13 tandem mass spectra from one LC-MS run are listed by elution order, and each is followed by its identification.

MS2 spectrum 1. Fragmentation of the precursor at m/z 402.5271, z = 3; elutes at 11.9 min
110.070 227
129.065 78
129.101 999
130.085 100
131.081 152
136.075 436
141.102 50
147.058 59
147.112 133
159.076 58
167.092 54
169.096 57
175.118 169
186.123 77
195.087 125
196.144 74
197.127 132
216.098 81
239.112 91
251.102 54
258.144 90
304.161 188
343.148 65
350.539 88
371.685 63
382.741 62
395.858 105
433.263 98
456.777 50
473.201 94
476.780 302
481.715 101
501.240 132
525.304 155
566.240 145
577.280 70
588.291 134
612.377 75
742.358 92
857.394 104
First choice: GKYDC[+71.0371]GHVQK - 0.90
From protein: Small ribosomal subunit protein uS12m (MRPS12, O15235) | Organism: Homo sapiens | Measured neutral mass: 1204.559 Da
Fragment assignments: 147.112 y1, 742.358 y6, 371.685 y6^2, 857.394 y7, 186.123 b2, 129.101 y1-H2O, 130.085 y1-NH3, 258.144 y2-NH3, 169.096 b2-NH3, 110.070 imm. H, 136.075 imm. Y

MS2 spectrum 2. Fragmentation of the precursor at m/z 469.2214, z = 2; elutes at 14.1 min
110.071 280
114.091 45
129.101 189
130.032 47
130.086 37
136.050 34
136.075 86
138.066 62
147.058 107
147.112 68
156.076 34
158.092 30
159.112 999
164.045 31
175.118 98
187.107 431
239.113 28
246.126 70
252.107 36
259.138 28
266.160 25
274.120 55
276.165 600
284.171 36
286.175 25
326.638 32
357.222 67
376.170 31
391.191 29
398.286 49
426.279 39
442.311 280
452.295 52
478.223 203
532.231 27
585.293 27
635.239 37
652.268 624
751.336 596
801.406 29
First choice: SVVC[+71.0371]SDTR - 0.90
From protein: STING ER exit protein (STEEP1, Q9H5V9) | Organism: Homo sapiens | Measured neutral mass: 936.428 Da
Fragment assignments: 175.118 y1, 276.165 y2, 391.191 y3, 478.223 y4, 652.268 y5, 326.638 y5^2, 751.336 y6, 376.170 y6^2, 187.107 b2, 286.175 b3, 158.092 y1-NH3, 259.138 y2-NH3, 635.239 y5-NH3, 159.112 a2, 246.126 VC[+71.0371]-CO internal, 274.120 VC[+71.0371] internal

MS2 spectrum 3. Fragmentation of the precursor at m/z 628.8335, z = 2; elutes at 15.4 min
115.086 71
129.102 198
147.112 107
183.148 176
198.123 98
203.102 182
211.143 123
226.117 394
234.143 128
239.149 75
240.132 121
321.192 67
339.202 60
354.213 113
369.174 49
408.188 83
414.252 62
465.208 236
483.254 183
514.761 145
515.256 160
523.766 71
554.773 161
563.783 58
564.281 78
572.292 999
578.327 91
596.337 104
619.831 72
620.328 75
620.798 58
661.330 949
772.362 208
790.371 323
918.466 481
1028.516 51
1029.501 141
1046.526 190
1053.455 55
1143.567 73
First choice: LPQKEPVGC[+71.0371]SK - 0.90
From protein: NHS-like protein 3 (NHSL3, Q9P206) | Organism: Homo sapiens | Measured neutral mass: 1255.652 Da
Fragment assignments: 147.112 y1, 234.143 y2, 408.188 y3, 465.208 y4, 564.281 y5, 661.330 y6, 790.371 y7, 918.466 y8, 1046.526 y9, 523.766 y9^2, 1143.567 y10, 572.292 y10^2, 211.143 b2, 339.202 b3, 596.337 b5, 129.102 y1-H2O, 772.362 y7-H2O, 1028.516 y9-H2O, 1029.501 y9-NH3, 514.761 y9-H2O^2, 515.256 y9-NH3^2, 563.783 y10-NH3^2, 321.192 b3-H2O, 578.327 b5-H2O, 183.148 a2, 619.831 p-H2O^2, 198.123 PQ-CO internal, 226.117 PQ internal, 354.213 PQK internal, 483.254 PQKE internal, 620.328 p-H2O^2 M+1

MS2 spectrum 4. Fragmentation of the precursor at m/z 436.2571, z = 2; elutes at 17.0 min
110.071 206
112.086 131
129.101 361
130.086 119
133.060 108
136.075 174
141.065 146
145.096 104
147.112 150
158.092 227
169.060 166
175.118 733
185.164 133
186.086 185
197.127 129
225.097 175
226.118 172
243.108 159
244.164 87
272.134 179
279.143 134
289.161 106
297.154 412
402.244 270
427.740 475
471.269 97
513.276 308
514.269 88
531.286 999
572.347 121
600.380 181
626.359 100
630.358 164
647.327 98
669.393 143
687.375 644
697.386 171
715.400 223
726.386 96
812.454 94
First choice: RVEQLAR - 0.85; AIRELNR - 0.05
Another sequence also explains some of the peaks.
Chemical formula: C36H66N14O11 | Explained intensity: 25% | From protein: Centrosomal protein of 83 kDa (CEP83, Q9Y592) | Organism: Homo sapiens | Measured neutral mass: 870.500 Da
Fragment assignments (best match): 175.118 y1, 715.400 y6, 513.276 b4, 626.359 b5, 158.092 y1-NH3, 427.740 p-NH3^2, 112.086 imm. R-NH3

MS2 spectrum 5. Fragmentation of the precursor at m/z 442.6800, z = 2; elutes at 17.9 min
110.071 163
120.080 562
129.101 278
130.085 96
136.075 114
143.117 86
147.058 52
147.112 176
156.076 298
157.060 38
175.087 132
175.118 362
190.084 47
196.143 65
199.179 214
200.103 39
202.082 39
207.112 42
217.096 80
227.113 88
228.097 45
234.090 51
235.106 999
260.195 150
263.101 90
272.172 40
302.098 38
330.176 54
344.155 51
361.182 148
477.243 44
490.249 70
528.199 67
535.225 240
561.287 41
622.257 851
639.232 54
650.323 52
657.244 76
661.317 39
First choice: DFSC[+71.0371]ADR - 0.90
From protein: Bifunctional polynucleotide phosphatase/kinase (PNKP, Q96T60) | Organism: Homo sapiens | Measured neutral mass: 883.345 Da
Fragment assignments: 175.118 y1, 361.182 y3, 535.225 y4, 622.257 y5, 263.101 b2, 344.155 y3-NH3, 235.106 a2, 120.080 imm. F

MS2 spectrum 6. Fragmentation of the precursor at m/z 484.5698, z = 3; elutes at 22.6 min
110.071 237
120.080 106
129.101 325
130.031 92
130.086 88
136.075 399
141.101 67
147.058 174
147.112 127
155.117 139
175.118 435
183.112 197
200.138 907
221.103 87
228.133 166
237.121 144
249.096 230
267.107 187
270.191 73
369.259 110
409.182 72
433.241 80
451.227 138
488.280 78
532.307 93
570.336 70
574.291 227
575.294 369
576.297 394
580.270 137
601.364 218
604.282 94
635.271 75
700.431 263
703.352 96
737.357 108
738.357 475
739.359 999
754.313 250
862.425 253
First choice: RLVNSQC[+71.0371]EFER - 0.90
From protein: Bromodomain-containing protein 7 (BRD7, Q9NPI1) | Organism: Homo sapiens | Measured neutral mass: 1450.688 Da
Fragment assignments: 175.118 y1, 451.227 y3, 580.270 y4, 754.313 y5, 270.191 b2, 369.259 b3, 570.336 b5, 120.080 imm. F

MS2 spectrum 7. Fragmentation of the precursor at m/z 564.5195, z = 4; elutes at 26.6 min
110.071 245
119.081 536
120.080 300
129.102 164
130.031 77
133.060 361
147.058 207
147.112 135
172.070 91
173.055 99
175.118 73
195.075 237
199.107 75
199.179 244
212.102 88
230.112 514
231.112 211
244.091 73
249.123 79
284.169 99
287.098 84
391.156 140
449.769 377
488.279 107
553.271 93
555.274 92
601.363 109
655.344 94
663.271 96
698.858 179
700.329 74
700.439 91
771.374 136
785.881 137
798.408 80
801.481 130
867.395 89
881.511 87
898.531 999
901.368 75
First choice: NGDPSTLC[+71.0371]SGDSSRPALLEHK - 0.90
From protein: Semaphorin-3B (SEMA3B, Q13214) | Organism: Homo sapiens | Measured neutral mass: 2254.049 Da
Fragment assignments: 147.112 y1, 284.169 y2, 655.344 y12^2, 698.858 y13^2, 785.881 y14^2, 172.070 b2, 287.098 b3, 129.102 y1-H2O, 110.071 imm. H

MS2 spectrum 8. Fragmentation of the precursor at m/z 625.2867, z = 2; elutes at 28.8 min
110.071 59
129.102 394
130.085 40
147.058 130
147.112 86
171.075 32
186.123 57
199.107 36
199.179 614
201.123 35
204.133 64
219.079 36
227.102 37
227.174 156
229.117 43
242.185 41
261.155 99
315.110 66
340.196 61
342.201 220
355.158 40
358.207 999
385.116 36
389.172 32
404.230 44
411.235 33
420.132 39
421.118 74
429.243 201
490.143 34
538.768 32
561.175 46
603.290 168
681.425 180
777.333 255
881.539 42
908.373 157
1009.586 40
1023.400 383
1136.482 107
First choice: ILDMC[+71.0371]C[+71.0371]APGGK - 0.90
From protein: 28S rRNA (cytosine(4447)-C(5))-methyltransferase (NOP2, P46087) | Organism: Homo sapiens | Measured neutral mass: 1248.559 Da
Fragment assignments: 147.112 y1, 204.133 y2, 261.155 y3, 358.207 y4, 429.243 y5, 603.290 y6, 777.333 y7, 389.172 y7^2, 908.373 y8, 1023.400 y9, 1136.482 y10, 227.174 b2, 342.201 b3, 129.102 y1-H2O, 130.085 y1-NH3, 186.123 y2-H2O, 340.196 y4-H2O, 199.179 a2, 201.123 LD-CO internal, 229.117 LD internal, 420.132 C[+71.0371]C[+71.0371]A internal, 421.118 DMC[+71.0371] internal

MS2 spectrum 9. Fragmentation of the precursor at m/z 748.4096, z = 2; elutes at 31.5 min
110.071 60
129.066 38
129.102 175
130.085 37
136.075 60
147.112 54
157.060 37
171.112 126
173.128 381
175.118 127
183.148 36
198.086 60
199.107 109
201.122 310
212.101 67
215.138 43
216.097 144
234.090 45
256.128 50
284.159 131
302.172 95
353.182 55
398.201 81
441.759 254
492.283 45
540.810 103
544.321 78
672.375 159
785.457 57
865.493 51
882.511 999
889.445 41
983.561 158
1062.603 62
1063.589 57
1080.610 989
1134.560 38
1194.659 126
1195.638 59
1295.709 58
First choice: SLTNPTPIQQQLR - 0.99
Chemical formula: C64H110N20O21 | Explained intensity: 86% | From protein: Ras GTPase-activating protein nGAP (RASAL2, Q9UJF2) | Organism: Homo sapiens | Measured neutral mass: 1494.805 Da
Fragment assignments: 175.118 y1, 544.321 y4, 672.375 y5, 785.457 y6, 882.511 y7, 441.759 y7^2, 983.561 y8, 492.283 y8^2, 1080.610 y9, 540.810 y9^2, 1194.659 y10, 1295.709 y11, 201.122 b2, 302.172 b3, 865.493 y7-NH3, 1062.603 y9-H2O, 1063.589 y9-NH3, 284.159 b3-H2O, 398.201 b4-H2O, 173.128 a2, 171.112 PT-CO internal, 198.086 TN-H2O internal, 199.107 PT internal, 212.101 NP internal, 215.138 LT internal, 216.097 TN internal

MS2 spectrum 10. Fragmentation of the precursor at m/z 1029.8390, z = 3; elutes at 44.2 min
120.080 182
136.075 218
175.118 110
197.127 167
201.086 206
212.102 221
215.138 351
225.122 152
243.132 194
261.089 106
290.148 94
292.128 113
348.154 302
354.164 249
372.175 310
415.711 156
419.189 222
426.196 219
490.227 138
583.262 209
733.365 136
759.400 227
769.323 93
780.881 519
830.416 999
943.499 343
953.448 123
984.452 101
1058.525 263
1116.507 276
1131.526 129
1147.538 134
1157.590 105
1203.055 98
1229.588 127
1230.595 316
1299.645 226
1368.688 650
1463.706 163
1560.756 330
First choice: AEFAAPSTDAPDKGYVVPNVDLPPLC[+71.0371]SSR - 0.90
From protein: Exosome complex component RRP43 (EXOSC8, Q96B26) | Organism: Homo sapiens | Measured neutral mass: 3086.495 Da
Fragment assignments: 175.118 y1, 733.365 y6, 830.416 y7, 415.711 y7^2, 943.499 y8, 1058.525 y9, 1157.590 y10, 1368.688 y12, 1299.645 y24^2, 201.086 b2, 348.154 b3, 419.189 b4, 490.227 b5, 197.127 VP internal, 212.102 PN internal, 290.148 FAA internal, 426.196 PNVD internal, 120.080 imm. F, 136.075 imm. Y

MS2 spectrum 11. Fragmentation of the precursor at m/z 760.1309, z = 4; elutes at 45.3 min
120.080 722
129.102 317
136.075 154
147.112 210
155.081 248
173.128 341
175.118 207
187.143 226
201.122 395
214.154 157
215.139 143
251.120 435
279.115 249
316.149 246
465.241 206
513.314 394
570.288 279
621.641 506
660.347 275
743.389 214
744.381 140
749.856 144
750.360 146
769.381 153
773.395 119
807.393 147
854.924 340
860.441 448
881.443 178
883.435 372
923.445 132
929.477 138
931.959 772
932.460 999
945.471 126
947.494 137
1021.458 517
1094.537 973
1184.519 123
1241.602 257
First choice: AGNKAAFTVSLDPGPLEQFPHSMEPQLR - 0.90
Chemical formula: C135H209N37O41S | Explained intensity: 70% | From protein: mRNA turnover protein 4 homolog (MRTO4, Q9UKD2) | Organism: Homo sapiens | Measured neutral mass: 3036.494 Da
Fragment assignments: 175.118 y1, 513.314 y4, 773.395 y6, 1094.537 y9, 1241.602 y10, 749.856 y12^2, 854.924 y14^2, 570.288 y14^3, 883.435 y15^2, 931.959 y16^2, 621.641 y16^3, 932.460 y25^3, 660.347 b7, 947.494 b10, 923.445 y16-NH3^2, 743.389 b8-H2O, 929.477 b10-H2O, 465.241 b10-H2O^2, 155.081 PG internal, 173.128 TV-CO internal, 201.122 TV internal, 316.149 SLD internal, 120.080 imm. F, 750.360 y12^2 M+1

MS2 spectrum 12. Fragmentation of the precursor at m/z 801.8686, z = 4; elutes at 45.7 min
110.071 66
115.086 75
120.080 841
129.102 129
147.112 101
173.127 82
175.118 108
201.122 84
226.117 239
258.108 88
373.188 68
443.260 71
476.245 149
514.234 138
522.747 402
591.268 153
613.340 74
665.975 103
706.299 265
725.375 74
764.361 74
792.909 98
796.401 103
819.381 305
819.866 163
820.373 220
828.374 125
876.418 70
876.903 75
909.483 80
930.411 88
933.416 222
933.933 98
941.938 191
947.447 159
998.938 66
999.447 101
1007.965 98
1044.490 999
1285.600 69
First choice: QEEFEHKEEVLQELNMFPQLDDEATR - 0.90
Chemical formula: C138H210N36O50S | Explained intensity: 78% | From protein: Guanine nucleotide-binding protein-like 3-like protein (GNL3L, Q9NVN8) | Organism: Homo sapiens | Measured neutral mass: 3203.445 Da
Fragment assignments: 175.118 y1, 476.245 y4, 591.268 y5, 706.299 y6, 819.381 y7, 947.447 y8, 1044.490 y9, 522.747 y9^2, 258.108 b2, 828.374 b13^2, 941.938 b15^2, 930.411 y8-NH3, 514.234 y9-NH3^2, 819.866 b13-NH3^2, 876.418 b14-NH3^2, 933.416 b15-NH3^2, 998.938 b16-NH3^2, 226.117 PQ internal, 373.188 FPQ internal, 110.071 imm. H, 120.080 imm. F, 820.373 b13-NH3^2 M+1, 999.447 b16-NH3^2 M+1

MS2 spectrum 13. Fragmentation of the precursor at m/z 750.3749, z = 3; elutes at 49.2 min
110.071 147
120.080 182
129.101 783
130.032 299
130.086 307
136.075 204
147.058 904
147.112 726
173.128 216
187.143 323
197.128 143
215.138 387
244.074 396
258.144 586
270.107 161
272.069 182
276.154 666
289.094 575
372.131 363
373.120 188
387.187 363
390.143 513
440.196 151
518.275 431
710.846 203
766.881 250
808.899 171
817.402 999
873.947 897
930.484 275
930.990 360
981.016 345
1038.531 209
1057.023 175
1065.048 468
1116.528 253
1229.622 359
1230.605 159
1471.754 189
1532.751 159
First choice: C[+71.0371]NTLITLIERENMELEEK - 0.90
From protein: SWI/SNF-related matrix-associated actin-dependent regulator of chromatin subfamily A member 5 (SMARCA5, O60264) | Organism: Homo sapiens | Measured neutral mass: 2248.103 Da
Fragment assignments: 147.112 y1, 276.154 y2, 518.275 y4, 1532.751 y12, 766.881 y12^2, 817.402 y13^2, 873.947 y14^2, 930.484 y15^2, 981.016 y16^2, 289.094 b2, 390.143 b3, 1471.754 b12, 129.101 y1-H2O, 130.086 y1-NH3, 258.144 y2-H2O, 387.187 y3-H2O, 808.899 y13-NH3^2, 272.069 b2-NH3, 372.131 b3-H2O, 373.120 b3-NH3, 147.058 a1, 187.143 TL-CO internal, 197.128 TL-H2O internal, 215.138 TL internal, 930.990 y15^2 M+1

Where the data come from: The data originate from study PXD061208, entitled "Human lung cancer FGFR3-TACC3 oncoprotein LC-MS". Taxon: Homo sapiens. The study looks for interaction partners that may mediate oncogenesis driven by the FGFR3-TACC3 fusion in lung cancer. FLAG immunoprecipitates from A549 cells expressing FGFR3 or one of two FGFR3-TACC3 fusion variants (FTS, FTL) were analysed by label-free quantitative proteomics. Experimental condition: strain: A549; material: cell lysate immunoprecipitate; extract: anti-FLAG immunoprecipitation. Peptides were generated by digestion with trypsin. Spectra from Orbitrap Exploris 480, fragmentation method HCD.